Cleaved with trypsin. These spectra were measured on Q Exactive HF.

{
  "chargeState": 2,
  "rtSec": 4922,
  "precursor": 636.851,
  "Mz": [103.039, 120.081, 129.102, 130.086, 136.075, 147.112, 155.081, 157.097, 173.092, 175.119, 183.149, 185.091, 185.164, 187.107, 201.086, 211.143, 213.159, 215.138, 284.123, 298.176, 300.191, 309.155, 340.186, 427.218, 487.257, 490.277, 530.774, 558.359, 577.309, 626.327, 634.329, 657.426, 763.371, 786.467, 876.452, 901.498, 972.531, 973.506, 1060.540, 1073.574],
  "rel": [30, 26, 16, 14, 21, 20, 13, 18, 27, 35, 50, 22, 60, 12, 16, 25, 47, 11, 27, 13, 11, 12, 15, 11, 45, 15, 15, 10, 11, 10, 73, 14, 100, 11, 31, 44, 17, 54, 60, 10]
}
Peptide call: IVSPIEGSPAFR
Assignment confidence: very high, 99%
Calculated monoisotopic mass: 1271.6874 Da
Intensity explained: 71%
Bond coverage: 8 of 11
Residues the ladder does not order: I1-V2, P9-F11
Matched peaks:
175.12	y1
490.28	y4
577.31	y5
634.33	y6
763.37	y7
876.45	y8
973.51	y9
487.26	y9^2
1060.54	y10
530.77	y10^2
213.16	b2
300.19	b3
309.16	y6-NH3^2
185.16	a2
157.10	int SP-CO
183.15	int PI-CO
185.09	int SP
187.11	int VS
211.14	int PI
298.18	int SPI
340.19	int PIE
427.22	int SPIE
120.08	F immonium